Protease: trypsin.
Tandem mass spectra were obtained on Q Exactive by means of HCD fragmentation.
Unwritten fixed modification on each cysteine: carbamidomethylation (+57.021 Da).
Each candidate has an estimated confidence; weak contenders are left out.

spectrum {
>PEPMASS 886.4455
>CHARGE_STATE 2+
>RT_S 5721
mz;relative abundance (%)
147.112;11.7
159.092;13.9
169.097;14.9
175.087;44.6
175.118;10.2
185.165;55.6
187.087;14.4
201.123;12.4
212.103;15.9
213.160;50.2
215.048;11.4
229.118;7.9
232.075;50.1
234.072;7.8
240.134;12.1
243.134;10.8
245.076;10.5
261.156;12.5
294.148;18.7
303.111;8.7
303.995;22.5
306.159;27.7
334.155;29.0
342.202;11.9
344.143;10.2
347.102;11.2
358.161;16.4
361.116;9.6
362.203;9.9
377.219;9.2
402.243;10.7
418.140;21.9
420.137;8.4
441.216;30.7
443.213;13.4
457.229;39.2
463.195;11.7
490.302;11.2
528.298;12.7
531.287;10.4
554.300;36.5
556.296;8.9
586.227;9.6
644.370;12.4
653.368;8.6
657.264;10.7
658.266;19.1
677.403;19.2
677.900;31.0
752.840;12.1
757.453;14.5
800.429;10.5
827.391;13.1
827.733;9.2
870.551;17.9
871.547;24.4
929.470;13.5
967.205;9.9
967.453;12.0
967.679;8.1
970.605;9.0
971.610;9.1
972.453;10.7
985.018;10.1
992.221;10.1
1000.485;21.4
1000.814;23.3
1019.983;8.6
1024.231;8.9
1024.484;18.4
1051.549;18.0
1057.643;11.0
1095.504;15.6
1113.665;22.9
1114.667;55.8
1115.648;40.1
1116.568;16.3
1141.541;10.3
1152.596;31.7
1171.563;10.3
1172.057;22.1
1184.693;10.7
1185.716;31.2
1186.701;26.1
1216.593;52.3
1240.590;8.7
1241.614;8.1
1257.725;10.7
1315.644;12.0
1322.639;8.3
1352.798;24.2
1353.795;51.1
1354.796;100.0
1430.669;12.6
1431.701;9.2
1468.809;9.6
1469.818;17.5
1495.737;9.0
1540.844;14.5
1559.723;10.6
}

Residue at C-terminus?
Lysine, written K.

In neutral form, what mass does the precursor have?
The m/z less the proton mass (1.00728), all multiplied by 2, is 1770.876 Da.

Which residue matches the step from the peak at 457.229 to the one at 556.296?
Between the peaks lies a gap of 99.067, matching valine (V), for which the residue mass is 99.068.

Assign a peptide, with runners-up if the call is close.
{"VLEDVTGEEFVLFM[+15.9949]K": "99%"}

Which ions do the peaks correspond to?
y1: 147.112
a2: 185.165
b2: 213.160
y2: 294.148
b3: 342.202
int(EDV): 344.143
int(LED): 358.161
y3-CH4SO: 377.219
y3: 441.216
b4: 457.229
y4-CH4SO: 490.302
a5: 528.298
y4: 554.300
b5: 556.296
y5: 653.368
y6: 800.429
y7: 929.470
b9: 972.453
y9-CH4SO: 1051.549
y10-CH4SO: 1152.596
y10: 1216.593
y11: 1315.644
y12: 1430.669
y13-CH4SO: 1495.737
y13: 1559.723
Probable co-eluting peptide: ACADPAAGSVILLENLR (2+), giving y1 175.118, b2 232.075, b3 303.111, y3 402.243, b4 418.140, y4 531.287, b6 586.227, y5 644.370, b7 657.264, y6 757.453, y10 1113.665, y11 1184.693